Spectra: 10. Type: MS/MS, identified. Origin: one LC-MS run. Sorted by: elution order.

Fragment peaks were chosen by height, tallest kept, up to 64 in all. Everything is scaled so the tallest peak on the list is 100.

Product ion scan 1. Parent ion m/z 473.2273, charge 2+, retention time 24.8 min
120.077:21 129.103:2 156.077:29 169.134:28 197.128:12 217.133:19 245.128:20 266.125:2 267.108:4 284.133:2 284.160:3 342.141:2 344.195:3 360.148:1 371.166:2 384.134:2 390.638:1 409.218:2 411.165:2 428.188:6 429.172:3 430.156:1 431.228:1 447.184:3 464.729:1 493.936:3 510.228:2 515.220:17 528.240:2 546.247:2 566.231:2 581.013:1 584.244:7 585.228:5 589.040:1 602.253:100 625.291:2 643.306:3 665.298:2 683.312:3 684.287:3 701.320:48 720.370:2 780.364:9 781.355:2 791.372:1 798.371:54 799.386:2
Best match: FPVSSGSQH (0.99)
Precursor error: +5.1 ppm
Backbone bonds with an ion: 8 of 8
Precursor neutral mass: 944.440 Da
Annotation: [(602.25, "y6+"), (798.37, "y8+"), (701.32, "y7+"), (156.08, "y1+"), (169.13, "PV-CO internal"), (245.13, "b2+"), (217.13, "a2+"), (515.22, "y5+"), (197.13, "PV internal"), (780.36, "y8-H2O+"), (584.24, "y6-H2O+"), (428.19, "y4+"), (585.23, "y6-NH3+"), (267.11, "y2-NH3+"), (683.31, "y7-H2O+"), (284.16, "PVS internal"), (344.20, "b3+"), (684.29, "y7-NH3+"), (371.17, "y3+"), (284.13, "y2+"), (411.17, "y4-NH3+"), (266.13, "y2-H2O+"), (431.23, "b4+"), (360.15, "SGSQ internal")]

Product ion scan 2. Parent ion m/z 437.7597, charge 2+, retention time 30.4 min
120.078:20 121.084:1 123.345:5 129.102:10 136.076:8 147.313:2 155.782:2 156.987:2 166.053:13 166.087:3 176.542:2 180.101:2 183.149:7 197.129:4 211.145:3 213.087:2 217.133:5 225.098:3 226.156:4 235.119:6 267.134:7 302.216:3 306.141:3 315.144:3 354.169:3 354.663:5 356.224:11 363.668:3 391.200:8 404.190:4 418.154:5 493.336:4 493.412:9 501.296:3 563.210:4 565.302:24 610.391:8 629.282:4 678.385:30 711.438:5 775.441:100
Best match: VPLVQATF (0.95)
Precursor error: +10.1 ppm
Backbone bonds with an ion: 5 of 7
Precursor neutral mass: 873.505 Da
Annotation: [(775.44, "y7+"), (678.39, "y6+"), (565.30, "y5+"), (183.15, "PL-CO internal"), (267.13, "y2+"), (197.13, "b2+"), (166.09, "y1+"), (211.15, "PL internal")]

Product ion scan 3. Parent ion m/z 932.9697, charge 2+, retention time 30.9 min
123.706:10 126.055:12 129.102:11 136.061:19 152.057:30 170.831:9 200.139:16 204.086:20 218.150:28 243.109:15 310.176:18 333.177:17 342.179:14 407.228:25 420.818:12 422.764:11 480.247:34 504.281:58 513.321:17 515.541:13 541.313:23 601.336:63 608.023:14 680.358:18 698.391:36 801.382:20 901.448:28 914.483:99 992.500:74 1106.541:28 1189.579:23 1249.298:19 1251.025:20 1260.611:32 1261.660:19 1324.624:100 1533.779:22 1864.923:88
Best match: AKNQVAM(ox)NPTNTVFDAK (0.99)
Precursor error: +5.3 ppm
Backbone bonds with an ion: 8 of 16
Precursor neutral mass: 1863.925 Da
Annotation: [(1324.62, "y12+"), (1864.92, "precursor+"), (992.50, "y9+"), (480.25, "y4+"), (218.15, "y2+"), (1106.54, "y10+"), (541.31, "b5+"), (1189.58, "y11-CH4SO+"), (680.36, "y6+"), (333.18, "y3+"), (200.14, "b2+"), (342.18, "NQV internal"), (129.10, "y1-H2O+")]

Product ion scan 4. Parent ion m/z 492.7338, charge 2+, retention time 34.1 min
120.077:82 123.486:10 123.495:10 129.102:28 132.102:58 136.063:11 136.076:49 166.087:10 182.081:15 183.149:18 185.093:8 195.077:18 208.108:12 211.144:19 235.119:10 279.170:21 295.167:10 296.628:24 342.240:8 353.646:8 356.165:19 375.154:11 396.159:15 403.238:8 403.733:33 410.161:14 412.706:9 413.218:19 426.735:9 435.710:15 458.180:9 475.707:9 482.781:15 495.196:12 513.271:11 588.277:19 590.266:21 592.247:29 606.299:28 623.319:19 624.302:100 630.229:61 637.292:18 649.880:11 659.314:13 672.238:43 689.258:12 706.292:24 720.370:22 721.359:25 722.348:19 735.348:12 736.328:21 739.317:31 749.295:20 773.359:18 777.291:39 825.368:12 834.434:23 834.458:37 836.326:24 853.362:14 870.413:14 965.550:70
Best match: NPNAHGDFL (0.99)
Precursor error: +7.1 ppm
Backbone bonds with an ion: 6 of 8
Precursor neutral mass: 983.453 Da
Annotation: [(132.10, "y1+"), (836.33, "b8-NH3+"), (706.29, "b7+"), (279.17, "y2+"), (588.28, "y5+"), (195.08, "b2-NH3+"), (773.36, "y7+"), (435.71, "y8++"), (853.36, "b8+"), (870.41, "y8+"), (659.31, "y6+"), (825.37, "a8+"), (689.26, "b7-NH3+"), (353.65, "b7++")]

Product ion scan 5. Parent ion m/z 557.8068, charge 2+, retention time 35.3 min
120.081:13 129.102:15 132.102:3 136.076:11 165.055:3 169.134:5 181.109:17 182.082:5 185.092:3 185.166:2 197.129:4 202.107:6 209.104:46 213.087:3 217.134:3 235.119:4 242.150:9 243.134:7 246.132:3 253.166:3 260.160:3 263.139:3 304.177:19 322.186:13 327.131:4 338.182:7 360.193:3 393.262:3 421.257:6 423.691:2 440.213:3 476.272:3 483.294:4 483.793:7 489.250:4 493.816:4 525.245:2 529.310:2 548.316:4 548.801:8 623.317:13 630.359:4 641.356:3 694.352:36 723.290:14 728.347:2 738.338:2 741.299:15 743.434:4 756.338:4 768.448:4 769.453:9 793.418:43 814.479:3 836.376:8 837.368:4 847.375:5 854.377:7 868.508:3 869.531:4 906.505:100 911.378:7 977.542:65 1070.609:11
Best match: HALVAGIDRY (0.99)
Precursor error: +5.3 ppm
Backbone bonds with an ion: 7 of 9
Precursor neutral mass: 1113.599 Da
Annotation: [(906.51, "y8+"), (977.54, "y9+"), (209.10, "b2+"), (793.42, "y7+"), (694.35, "y6+"), (304.18, "b3-H2O+"), (181.11, "a2+"), (322.19, "b3+"), (623.32, "y5+"), (136.08, "immonium Y"), (242.15, "AGI internal"), (548.80, "precursor-H2O++"), (338.18, "y2+"), (421.26, "b4+"), (182.08, "y1+"), (393.26, "a4+")]

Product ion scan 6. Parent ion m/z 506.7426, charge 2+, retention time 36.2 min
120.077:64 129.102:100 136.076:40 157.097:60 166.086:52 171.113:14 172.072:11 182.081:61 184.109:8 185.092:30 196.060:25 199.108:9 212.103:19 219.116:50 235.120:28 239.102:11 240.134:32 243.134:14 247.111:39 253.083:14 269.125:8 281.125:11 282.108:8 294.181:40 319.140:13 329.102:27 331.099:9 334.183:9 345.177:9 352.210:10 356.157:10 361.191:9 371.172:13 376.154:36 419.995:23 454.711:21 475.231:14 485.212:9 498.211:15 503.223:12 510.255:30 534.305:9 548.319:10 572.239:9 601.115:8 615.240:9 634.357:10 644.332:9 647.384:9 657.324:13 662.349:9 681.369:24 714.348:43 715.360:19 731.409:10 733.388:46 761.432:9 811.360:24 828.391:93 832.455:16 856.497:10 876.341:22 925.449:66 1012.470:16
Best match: SPNGFSEKF (0.99)
Precursor error: +4.4 ppm
Backbone bonds with an ion: 7 of 8
Precursor neutral mass: 1011.471 Da
Annotation: [(828.39, "y7+"), (925.45, "y8+"), (157.10, "a2+"), (166.09, "y1+"), (714.35, "y6+"), (294.18, "y2+"), (510.26, "y4+"), (185.09, "b2+"), (811.36, "y7-NH3+"), (454.71, "y8-NH3++"), (1012.47, "precursor+"), (475.23, "a5+"), (657.32, "y5+"), (319.14, "NGF internal"), (503.22, "b5+"), (281.13, "b3-H2O+"), (356.16, "b4+"), (485.21, "b5-H2O+"), (345.18, "SEK internal"), (572.24, "b6-H2O+"), (269.13, "PNG internal"), (282.11, "b3-NH3+")]

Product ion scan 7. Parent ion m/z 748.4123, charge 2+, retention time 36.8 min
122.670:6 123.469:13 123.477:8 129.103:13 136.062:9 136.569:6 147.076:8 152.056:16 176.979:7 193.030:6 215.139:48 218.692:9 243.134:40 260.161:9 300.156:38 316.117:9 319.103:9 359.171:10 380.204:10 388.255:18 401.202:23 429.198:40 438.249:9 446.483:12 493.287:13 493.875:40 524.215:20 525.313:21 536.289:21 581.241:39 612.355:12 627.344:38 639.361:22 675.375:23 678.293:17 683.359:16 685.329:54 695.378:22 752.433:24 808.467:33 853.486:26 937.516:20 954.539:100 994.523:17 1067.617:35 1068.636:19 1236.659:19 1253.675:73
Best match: LEGEITTLNHKLQ (0.99)
Precursor error: +3.9 ppm
Backbone bonds with an ion: 11 of 12
Precursor neutral mass: 1494.810 Da
Annotation: [(954.54, "y8+"), (1253.68, "y11+"), (215.14, "a2+"), (243.13, "b2+"), (429.20, "b4+"), (300.16, "b3+"), (627.34, "y11++"), (1067.62, "y9+"), (853.49, "y7+"), (752.43, "y6+"), (675.38, "b12++"), (401.20, "a4+"), (639.36, "y5+"), (525.31, "y4+"), (937.52, "y8-NH3+"), (1236.66, "b11+"), (388.26, "y3+"), (683.36, "y12-NH3++"), (493.29, "LNHK internal"), (380.20, "NHK internal"), (260.16, "y2+"), (316.12, "EGE internal"), (147.08, "y1+")]

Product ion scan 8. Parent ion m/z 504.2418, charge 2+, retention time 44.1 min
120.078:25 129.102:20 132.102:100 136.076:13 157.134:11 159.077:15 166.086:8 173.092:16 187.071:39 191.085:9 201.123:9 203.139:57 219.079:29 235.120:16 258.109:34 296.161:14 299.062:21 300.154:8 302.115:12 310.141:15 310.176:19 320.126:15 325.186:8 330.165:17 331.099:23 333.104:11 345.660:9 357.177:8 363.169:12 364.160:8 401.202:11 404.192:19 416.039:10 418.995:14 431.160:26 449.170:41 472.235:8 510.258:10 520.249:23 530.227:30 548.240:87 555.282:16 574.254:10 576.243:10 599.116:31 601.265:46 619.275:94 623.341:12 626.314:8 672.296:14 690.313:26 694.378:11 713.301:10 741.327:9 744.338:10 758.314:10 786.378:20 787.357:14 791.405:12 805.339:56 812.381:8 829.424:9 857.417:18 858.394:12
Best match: M(ox)ATEVAADAL (0.99)
Precursor error: +4.9 ppm
Backbone bonds with an ion: 8 of 9
Precursor neutral mass: 1006.469 Da
Annotation: [(132.10, "y1+"), (619.28, "b6+"), (548.24, "b5+"), (203.14, "y2+"), (805.34, "b8+"), (601.27, "b6-H2O+"), (449.17, "b4+"), (187.07, "AD internal"), (258.11, "AAD internal"), (530.23, "b5-H2O+"), (219.08, "b2+"), (690.31, "b7+"), (431.16, "b4-H2O+"), (330.17, "TEV internal"), (173.09, "AT internal"), (159.08, "AD-CO internal"), (320.13, "b3+"), (672.30, "b7-H2O+"), (302.12, "b3-H2O+"), (401.20, "ATEV internal"), (191.09, "a2+"), (626.31, "b7-CH4SO+"), (812.38, "b9-CH4SO+"), (300.15, "y3-H2O+"), (357.18, "VAAD internal")]

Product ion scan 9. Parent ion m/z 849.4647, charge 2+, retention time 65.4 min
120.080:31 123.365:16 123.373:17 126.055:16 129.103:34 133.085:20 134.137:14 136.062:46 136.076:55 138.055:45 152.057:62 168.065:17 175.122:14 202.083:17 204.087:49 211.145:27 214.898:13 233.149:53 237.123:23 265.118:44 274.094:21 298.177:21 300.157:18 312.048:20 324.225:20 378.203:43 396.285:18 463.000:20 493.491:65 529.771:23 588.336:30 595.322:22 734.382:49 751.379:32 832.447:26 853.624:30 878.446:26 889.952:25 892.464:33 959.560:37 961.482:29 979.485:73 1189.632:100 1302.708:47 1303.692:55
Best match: GTSNFKVSASPLLYTL (0.90)
Precursor error: +6.6 ppm
Backbone bonds with an ion: 6 of 15
Precursor neutral mass: 1696.915 Da
Annotation: [(1189.63, "b12+"), (979.49, "b10+"), (136.08, "immonium Y"), (233.15, "y2+"), (734.38, "b7+"), (1302.71, "b13+"), (378.20, "y3-H2O+"), (892.46, "b9+"), (120.08, "immonium F"), (961.48, "b10-H2O+"), (529.77, "b11-H2O++"), (595.32, "b12++"), (298.18, "SPL internal")]

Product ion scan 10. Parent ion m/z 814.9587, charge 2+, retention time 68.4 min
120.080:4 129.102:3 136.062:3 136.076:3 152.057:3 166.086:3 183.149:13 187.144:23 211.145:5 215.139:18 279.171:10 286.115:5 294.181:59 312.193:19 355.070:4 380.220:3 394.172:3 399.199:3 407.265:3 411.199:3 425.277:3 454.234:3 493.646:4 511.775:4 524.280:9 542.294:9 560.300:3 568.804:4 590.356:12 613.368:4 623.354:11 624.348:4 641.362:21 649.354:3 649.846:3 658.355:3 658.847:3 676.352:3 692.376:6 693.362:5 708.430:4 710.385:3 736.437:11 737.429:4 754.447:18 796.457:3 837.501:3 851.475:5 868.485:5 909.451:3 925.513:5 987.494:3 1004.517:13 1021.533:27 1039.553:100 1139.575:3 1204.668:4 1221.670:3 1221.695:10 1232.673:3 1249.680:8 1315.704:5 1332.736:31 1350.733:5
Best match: ENGKLVINGNPITIF (0.99)
Precursor error: +5.8 ppm
Backbone bonds with an ion: 10 of 14
Precursor neutral mass: 1627.903 Da
Annotation: [(1039.55, "b10+"), (294.18, "PIT-H2O internal"), (1332.74, "b13-H2O+"), (1021.53, "b10-H2O+"), (187.14, "IT-CO internal"), (641.36, "b6+"), (312.19, "PIT internal"), (215.14, "IT internal"), (754.45, "b7+"), (183.15, "PI-CO internal"), (590.36, "y5+"), (736.44, "b7-H2O+"), (623.35, "b6-H2O+"), (279.17, "y2+"), (1221.70, "a12+"), (542.29, "b5+"), (524.28, "b5-H2O+"), (1249.68, "b12+"), (286.12, "NGN internal"), (925.51, "b9+"), (1350.73, "b13+"), (211.15, "PI internal"), (868.49, "b8+"), (120.08, "immonium F"), (613.37, "a6+"), (568.80, "b11++"), (166.09, "y1+"), (425.28, "PITI internal"), (399.20, "INGN internal"), (380.22, "y3+"), (411.20, "b4-H2O+"), (1232.67, "b12-NH3+")]

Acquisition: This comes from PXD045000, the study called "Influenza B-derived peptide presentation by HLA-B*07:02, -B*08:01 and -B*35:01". Species of origin: Homo sapiens. Conditions of this sample: strain: C1R.B*35:01; material: B-lymphoblastoid cells; genotype: transfected with HLA-B*35:01; treatment: uninfected; extract: HLA class I peptides immunopurified with W6/32 antibody; fraction: pool 6. Digestion: none; peptides measured without protease treatment. For these measurements the instrument was Q Exactive.